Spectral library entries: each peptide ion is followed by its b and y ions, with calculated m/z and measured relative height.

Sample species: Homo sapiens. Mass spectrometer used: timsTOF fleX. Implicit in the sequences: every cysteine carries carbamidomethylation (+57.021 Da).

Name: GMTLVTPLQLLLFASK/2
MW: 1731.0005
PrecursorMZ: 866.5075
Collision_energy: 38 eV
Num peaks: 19
234.1448 387 y2
290.1169 489 b3
403.2010 229 b4
452.2504 999 y4
502.2694 348 b5
565.3344 269 y5
603.3171 269 b6
678.4185 334 y6
700.3698 216 b7
791.5026 264 y7
813.4539 304 b8
919.5612 260 y8
941.5125 44 b9
1129.6980 400 y10
1167.6805 154 b11
1230.7456 334 y11
1280.7646 348 b12
1329.8141 150 y12
1427.8331 44 b13

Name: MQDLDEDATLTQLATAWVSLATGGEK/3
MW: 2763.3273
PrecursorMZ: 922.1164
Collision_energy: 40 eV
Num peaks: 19
390.1983 999 y4
488.2173 186 b4
562.2831 512 y6
603.2443 685 b5
610.3195 371 y12^2+
675.3672 423 y7
732.2869 314 b6
762.3992 378 y8
861.4677 506 y9
918.3510 621 b8
923.9991 455 y18^2+
1019.3986 192 b9
1047.5470 672 y10
1118.5841 205 y11
1132.4827 403 b10
1219.6317 327 y12
1290.6688 634 y13
1361.5890 615 b12
1403.7529 160 y14

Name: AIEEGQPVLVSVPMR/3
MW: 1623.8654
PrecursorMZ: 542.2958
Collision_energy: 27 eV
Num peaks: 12
403.2122 789 y3
589.3126 683 y5
628.2937 500 b6
688.3810 959 y6
720.8794 802 y13^2+
725.3464 592 b7
801.4651 999 y7
824.4149 815 b8
900.5335 683 y8
937.4989 657 b9
997.5863 315 y9
1182.6664 368 y11

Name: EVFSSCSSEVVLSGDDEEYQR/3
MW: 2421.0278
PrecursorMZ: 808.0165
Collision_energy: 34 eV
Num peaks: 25
463.2187 342 b4
466.2408 563 y3
477.6936 673 y7^2+
549.7203 652 y9^2+
595.2834 316 y4
606.2624 999 y10^2+
655.7966 484 y11^2+
705.3308 537 y12^2+
710.2814 626 b6
724.3260 494 y5
797.3134 310 b7
839.3530 310 y6
884.3455 321 b8
936.8995 436 y16^2+
954.3799 252 y7
980.4155 379 y17^2+
1011.4014 394 y8
1013.3881 573 b9
1097.4657 289 y19^2+
1098.4335 868 y9
1112.4564 458 b10
1211.5175 289 y10
1211.5249 946 b11
1310.5859 394 y11
1324.6089 116 b12

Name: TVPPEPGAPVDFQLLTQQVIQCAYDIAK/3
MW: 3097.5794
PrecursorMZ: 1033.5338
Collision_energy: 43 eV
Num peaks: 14
446.2609 212 y4
524.2715 429 b5
609.3243 370 y5
654.8345 411 y11^2+
680.3614 429 y6
718.8638 999 y12^2+
749.3828 511 b8
769.3876 505 y13^2+
840.3920 611 y7
968.4506 288 y8
1060.5310 82 b11
1081.5347 153 y9
1180.6030 141 y10
1308.6616 276 y11

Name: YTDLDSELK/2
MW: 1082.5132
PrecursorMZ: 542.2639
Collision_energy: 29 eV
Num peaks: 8
260.1969 409 y2
380.1452 393 b3
476.2715 999 y4
591.2985 287 y5
704.3825 510 y6
819.4094 595 y7
824.3309 255 b7
920.4571 351 y8